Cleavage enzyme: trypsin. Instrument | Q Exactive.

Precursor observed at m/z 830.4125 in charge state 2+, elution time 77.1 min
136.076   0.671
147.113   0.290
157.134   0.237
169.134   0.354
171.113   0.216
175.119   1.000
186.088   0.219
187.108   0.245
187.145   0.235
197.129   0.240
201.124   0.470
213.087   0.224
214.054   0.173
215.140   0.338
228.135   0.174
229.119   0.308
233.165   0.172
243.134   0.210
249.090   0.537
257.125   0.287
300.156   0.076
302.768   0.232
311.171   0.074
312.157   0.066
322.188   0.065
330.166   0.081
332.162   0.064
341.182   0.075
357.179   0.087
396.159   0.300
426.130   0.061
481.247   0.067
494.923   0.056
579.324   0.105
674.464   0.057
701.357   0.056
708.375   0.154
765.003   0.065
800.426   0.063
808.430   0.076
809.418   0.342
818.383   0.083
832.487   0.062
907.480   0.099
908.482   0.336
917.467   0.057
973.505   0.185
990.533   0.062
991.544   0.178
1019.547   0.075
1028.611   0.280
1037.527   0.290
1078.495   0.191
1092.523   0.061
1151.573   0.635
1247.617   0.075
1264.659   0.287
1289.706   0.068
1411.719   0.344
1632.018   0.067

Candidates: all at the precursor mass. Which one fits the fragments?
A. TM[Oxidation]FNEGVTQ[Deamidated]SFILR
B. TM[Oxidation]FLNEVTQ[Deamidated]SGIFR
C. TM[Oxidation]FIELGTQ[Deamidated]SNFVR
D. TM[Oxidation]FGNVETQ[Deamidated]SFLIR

Answer: B
In terms of matched b and y ions, the counts are 5 for A, 12 for B, 6 for C and 5 for D.

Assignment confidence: 99%
Peak assignments:
175.119	y1+
249.090	b2+
312.157	int EVT-H2O
322.188	y2+
330.166	int EVT
332.162	b3-CH4SO+
357.179	int LNE
396.159	b3+
579.324	y5+
708.375	y6+
809.418	y7+
908.482	y8+
1037.527	y9+
1151.573	y10+
1247.617	y11-NH3+
1264.659	y11+
1411.719	y12+